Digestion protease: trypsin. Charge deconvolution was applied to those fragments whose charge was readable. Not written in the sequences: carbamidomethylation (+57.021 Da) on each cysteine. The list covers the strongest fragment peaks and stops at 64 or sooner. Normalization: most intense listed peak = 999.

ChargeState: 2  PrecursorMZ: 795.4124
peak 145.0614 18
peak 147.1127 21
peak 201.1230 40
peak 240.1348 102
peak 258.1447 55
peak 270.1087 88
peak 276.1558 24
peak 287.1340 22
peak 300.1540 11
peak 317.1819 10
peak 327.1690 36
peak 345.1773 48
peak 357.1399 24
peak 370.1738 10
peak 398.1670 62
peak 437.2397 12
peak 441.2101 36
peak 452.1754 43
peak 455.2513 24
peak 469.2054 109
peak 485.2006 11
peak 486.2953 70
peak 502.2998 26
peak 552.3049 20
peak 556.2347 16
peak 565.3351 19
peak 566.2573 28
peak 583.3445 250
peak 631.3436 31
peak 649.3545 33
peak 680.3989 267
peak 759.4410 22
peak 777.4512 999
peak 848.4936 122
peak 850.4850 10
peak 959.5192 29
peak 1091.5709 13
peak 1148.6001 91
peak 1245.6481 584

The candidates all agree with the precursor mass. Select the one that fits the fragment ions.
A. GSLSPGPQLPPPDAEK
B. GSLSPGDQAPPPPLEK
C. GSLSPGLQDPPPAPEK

B; GSLSPGDQAPPPPLEK. b and y ions matched to peaks: 8 for A, 13 for B and 8 for C.

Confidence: very strong
Labelled peaks:
145.0614 b2
147.1127 y1
201.1230 internal SL
240.1348 b3-H2O
258.1447 b3
270.1087 internal PGD
276.1558 y2
317.1819 a4
327.1690 b4-H2O
345.1773 b4
357.1399 internal SPGD
398.1670 internal PGDQ
437.2397 internal PPLE
469.2054 internal PGDQA
486.2953 y4
502.2998 internal PPPPL
565.3351 y5-H2O
566.2573 internal PGDQAP
583.3445 y5
631.3436 internal PPPPLE
680.3989 y6
759.4410 y7-H2O
777.4512 y7
848.4936 y8
959.5192 y9-NH3
1091.5709 y10
1148.6001 y11
1245.6481 y12